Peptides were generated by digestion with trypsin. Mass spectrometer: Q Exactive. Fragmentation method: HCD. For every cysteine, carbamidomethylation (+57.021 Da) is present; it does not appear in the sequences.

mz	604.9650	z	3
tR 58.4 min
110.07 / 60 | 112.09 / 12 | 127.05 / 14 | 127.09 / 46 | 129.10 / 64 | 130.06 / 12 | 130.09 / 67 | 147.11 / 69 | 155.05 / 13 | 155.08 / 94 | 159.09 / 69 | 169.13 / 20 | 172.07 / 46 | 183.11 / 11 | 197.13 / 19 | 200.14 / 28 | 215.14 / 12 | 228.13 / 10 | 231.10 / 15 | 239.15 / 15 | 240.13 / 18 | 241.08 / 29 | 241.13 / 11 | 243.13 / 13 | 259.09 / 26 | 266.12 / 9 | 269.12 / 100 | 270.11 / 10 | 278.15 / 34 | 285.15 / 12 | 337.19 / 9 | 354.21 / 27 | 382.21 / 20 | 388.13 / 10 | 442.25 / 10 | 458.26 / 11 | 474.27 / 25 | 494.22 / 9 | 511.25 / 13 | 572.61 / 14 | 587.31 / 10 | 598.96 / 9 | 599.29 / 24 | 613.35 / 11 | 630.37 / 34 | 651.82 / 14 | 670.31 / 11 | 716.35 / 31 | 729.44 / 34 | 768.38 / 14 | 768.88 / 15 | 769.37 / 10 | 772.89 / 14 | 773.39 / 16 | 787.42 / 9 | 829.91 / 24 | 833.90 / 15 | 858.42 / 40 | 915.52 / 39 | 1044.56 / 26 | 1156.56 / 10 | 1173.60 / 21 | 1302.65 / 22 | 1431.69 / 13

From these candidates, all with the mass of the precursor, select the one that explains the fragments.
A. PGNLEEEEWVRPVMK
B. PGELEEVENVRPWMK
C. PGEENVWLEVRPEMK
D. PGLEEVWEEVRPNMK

Result: A, PGNLEEEEWVRPVMK. Per candidate, the matched b and y ions number 24 for A, 7 for B, 7 for C and 7 for D.

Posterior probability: 0.99
Matched peaks: 112.09 imm(R-NH3); 127.09 a2; 129.10 y1-H2O; 130.09 y1-NH3; 147.11 y1; 155.08 b2; 159.09 imm(W); 169.13 internal PV-CO; 172.07 internal GN; 197.13 internal PV; 200.14 internal NL-CO; 215.14 internal LE-CO; 228.13 internal NL; 231.10 internal EE-CO; 241.08 internal EE-H2O; 241.13 a3; 243.13 internal LE; 259.09 internal EE; 269.12 b3; 278.15 y2; 285.15 internal GNL; 354.21 a4; 382.21 b4; 388.13 internal EEE; 442.25 internal WVR; 458.26 y7(2+); 474.27 y4; 494.22 b5-NH3; 511.25 b5; 587.31 y9(2+); 598.96 prec-H2O(3+); 599.29 prec-NH3(3+); 613.35 y5-NH3; 630.37 y5; 651.82 y10(2+); 670.31 b11(2+); 716.35 y11(2+); 729.44 y6; 768.38 b13(2+); 768.88 b13(2+) isotope; 772.89 y12(2+); 773.39 y12(2+) isotope; 829.91 y13(2+); 833.90 b14(2+); 858.42 y14(2+); 915.52 y7; 1044.56 y8; 1173.60 y9; 1302.65 y10; 1431.69 y11